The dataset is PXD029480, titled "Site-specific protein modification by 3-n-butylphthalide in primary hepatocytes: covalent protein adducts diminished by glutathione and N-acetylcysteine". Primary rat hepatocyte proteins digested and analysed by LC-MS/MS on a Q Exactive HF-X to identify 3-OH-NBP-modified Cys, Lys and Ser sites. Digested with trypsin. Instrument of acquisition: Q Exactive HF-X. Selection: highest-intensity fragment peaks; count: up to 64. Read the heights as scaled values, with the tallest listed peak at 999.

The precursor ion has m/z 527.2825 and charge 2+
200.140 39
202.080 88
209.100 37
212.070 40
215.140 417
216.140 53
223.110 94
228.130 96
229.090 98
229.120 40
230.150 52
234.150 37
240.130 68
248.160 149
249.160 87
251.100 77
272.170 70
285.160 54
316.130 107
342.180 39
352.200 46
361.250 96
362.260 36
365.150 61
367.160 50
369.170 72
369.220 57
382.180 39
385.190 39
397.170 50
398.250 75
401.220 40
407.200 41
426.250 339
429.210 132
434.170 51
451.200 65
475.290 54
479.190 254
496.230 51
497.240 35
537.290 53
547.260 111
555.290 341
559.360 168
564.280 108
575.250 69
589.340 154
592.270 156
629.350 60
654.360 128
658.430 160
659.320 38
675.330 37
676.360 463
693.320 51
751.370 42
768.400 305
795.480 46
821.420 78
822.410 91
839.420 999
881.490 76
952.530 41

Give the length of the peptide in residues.
It contains 9 residues.

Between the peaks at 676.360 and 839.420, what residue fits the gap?
Spacing 163.060 -> tyrosine (Y), residue mass 163.063.

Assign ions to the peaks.
215.14 b2
230.15 y2-H2O
248.16 y2
342.18 NNI internal
361.25 y3
429.21 SNNI internal
475.29 y4
479.19 YSNN internal
589.34 y5
676.36 y6
693.32 b6
821.42 y7-H2O
822.41 y7-NH3
839.42 y7

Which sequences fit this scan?
1. TLYSNNITK (high, 99%)

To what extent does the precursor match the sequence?
The deviation from the calculated m/z of 527.2824 is +0.2 ppm.

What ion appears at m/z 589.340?
Identity of m/z 589.340: y5 - the last 5 residues (NNITK), charge 1+.